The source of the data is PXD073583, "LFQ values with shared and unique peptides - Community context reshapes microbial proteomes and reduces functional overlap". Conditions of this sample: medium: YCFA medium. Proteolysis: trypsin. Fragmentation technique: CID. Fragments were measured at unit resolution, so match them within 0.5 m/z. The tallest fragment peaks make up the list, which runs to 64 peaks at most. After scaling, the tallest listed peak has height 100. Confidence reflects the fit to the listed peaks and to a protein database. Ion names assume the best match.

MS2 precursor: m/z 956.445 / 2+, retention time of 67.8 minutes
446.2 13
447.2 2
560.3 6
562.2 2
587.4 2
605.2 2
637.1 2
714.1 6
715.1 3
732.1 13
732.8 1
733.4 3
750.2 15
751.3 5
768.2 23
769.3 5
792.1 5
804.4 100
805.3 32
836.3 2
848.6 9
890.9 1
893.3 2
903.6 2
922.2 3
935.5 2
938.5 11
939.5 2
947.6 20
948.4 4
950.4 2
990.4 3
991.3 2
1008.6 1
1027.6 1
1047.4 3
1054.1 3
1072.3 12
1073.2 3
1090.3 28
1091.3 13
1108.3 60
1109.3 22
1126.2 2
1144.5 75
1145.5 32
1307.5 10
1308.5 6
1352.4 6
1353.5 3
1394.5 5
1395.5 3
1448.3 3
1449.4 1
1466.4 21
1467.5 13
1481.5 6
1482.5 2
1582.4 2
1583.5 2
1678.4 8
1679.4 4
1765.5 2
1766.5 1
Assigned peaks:
446.2 y4
447.2 y4 iso1
560.3 y5
605.2 b6
732.1 y13-H2O 2+
750.2 b7-H2O
751.3 b7-H2O iso1
768.2 b7
769.3 b7 iso1
792.1 y14 2+
804.4 y7
805.3 y7 iso1
848.6 y15 2+
922.2 b9
947.6 parent-H2O 2+
990.4 y8
991.3 y8 iso1
1047.4 y9
1090.3 b10-H2O
1091.3 b10-H2O iso1
1108.3 b10
1109.3 b10 iso1
1144.5 y10
1145.5 y10 iso1
1307.5 y11
1308.5 y11 iso1
1352.4 b12
1353.5 b12 iso1
1394.5 y12
1395.5 y12 iso1
1448.3 b13-H2O
1466.4 b13
1467.5 b13 iso1
1481.5 y13
1482.5 y13 iso1
Match: SEITSSYPGWPFNPDSK
Confidence: 0.99
Other contenders: none
Mods: none; Elemental formula: C87H122N20O29; Cleavages seen: 11 of 16; Source protein: Cytosol non-specific dipeptidase (SAMN02745229_01501, A0A1M5YJ88); Protein's organism: Butyrivibrio fibrisolvens; Measured neutral mass: 1910.875 Da; Order not shown by the fragments: S1-E2, P11-F12, P14-K17